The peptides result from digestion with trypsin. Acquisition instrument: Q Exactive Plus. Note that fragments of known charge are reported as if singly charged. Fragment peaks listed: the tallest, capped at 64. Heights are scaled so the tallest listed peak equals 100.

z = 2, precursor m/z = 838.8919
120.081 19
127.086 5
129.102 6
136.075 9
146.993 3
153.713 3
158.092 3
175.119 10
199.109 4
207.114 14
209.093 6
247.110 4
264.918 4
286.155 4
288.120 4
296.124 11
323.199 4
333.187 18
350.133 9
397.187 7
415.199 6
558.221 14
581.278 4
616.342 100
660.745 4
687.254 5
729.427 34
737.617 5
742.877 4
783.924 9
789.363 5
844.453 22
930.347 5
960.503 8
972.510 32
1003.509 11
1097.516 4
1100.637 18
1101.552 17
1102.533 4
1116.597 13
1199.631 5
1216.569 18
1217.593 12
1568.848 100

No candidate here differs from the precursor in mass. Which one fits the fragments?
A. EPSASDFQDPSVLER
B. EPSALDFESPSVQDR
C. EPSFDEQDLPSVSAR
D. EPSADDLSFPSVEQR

EPSFDEQDLPSVSAR, listed as C.

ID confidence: 0.99
Peaks accounted for:
| m/z | ion |
|---|---|
| 120.08 | imm. F |
| 158.09 | y1-17 |
| 175.12 | y1 |
| 199.11 | a2 |
| 209.09 | b2-18 |
| 296.12 | b3-18 |
| 333.19 | y3 |
| 350.13 | internal-SFD |
| 558.22 | b5-18 |
| 616.34 | y6 |
| 687.25 | b6-18 |
| 729.43 | y7 |
| 844.45 | y8 |
| 930.35 | b8-18 |
| 972.51 | y9 |
| 1101.55 | y10 |
| 1216.57 | y11 |